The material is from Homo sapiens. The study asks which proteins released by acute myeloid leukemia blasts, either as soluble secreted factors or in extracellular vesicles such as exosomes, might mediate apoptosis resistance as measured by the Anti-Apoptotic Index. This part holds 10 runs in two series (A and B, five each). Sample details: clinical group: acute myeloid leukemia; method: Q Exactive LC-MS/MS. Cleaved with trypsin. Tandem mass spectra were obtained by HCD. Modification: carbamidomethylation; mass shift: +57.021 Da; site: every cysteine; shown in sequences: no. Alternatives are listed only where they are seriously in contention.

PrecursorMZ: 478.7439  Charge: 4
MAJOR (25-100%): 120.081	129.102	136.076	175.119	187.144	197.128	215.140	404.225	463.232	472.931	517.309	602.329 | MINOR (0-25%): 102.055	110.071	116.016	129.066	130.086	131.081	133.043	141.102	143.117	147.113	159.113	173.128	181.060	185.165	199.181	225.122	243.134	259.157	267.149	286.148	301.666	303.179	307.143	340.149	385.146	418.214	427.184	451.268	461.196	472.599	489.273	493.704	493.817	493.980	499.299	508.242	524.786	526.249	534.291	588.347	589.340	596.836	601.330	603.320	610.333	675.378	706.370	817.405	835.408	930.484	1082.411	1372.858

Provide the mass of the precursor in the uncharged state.
Taking the proton mass 1.00728 off the m/z and then multiplying by 4 gives 1910.946 Da.

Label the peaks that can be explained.
mz,ion
175.12,y1 +R
303.18,y2 +Q
404.23,y3 +T
517.31,y4 +L
259.16,y4^2
588.35,y5 +A
675.38,y6 +S
243.13,b2 +EI
418.21,b7^2
286.15,y2-NH3
499.30,y4-H2O
225.12,b2-H2O
340.15,b3-H2O
427.18,b4-H2O
526.25,b5-H2O
817.41,b7-H2O
930.48,b8-H2O
102.06,a1
215.14,a2
534.29,internal KYLE
133.04,imm C(cam)
136.08,imm Y

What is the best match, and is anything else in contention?
EIDSVKYLECSALTQR
Certainty: secure, 99%

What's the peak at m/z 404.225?
Ion: y3. m/z: 404.225. Corresponds to the last 3 residues (TQR), charge 1+.